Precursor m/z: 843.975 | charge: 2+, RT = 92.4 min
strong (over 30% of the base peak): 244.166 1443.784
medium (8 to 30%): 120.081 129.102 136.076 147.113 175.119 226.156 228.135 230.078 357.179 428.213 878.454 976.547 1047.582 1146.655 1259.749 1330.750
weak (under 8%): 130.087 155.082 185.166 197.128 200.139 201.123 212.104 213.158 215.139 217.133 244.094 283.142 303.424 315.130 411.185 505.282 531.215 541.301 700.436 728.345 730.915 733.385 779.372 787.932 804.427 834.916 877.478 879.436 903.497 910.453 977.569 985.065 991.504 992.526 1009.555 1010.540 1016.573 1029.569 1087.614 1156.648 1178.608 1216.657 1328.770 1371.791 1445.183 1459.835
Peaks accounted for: 147.113 (y1), 244.166 (y2), 877.478 (y8), 976.547 (y9), 1047.582 (y10), 1146.655 (y11), 1259.749 (y12), 1459.835 (y14), 228.135 (b2), 357.179 (b3), 428.213 (b4), 541.301 (b5), 1009.555 (b10), 1443.784 (b14), 129.102 (y1-H2O), 130.087 (y1-NH3), 226.156 (y2-H2O), 1029.569 (y10-H2O), 411.185 (b4-NH3), 200.139 (a2), 185.166 (internal IV-CO), 213.158 (internal IV), 244.094 (internal NE), 315.130 (internal NEA)
Candidate: INEAIVAVQAIIADPK + a sodium ion in place of a proton (+21.982 Da) (site open)
Estimated confidence: high
Other possibilities: none found
Observed mass: 1685.935 Da

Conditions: Organism: Homo sapiens. Experimental condition: material: anti-Flag immunoprecipitate from whole-cell lysate; extract: Flag affinity pull-down, SDS-PAGE gel bands. Protease for the digest: trypsin. Run on Q Exactive HF, fragmented with HCD.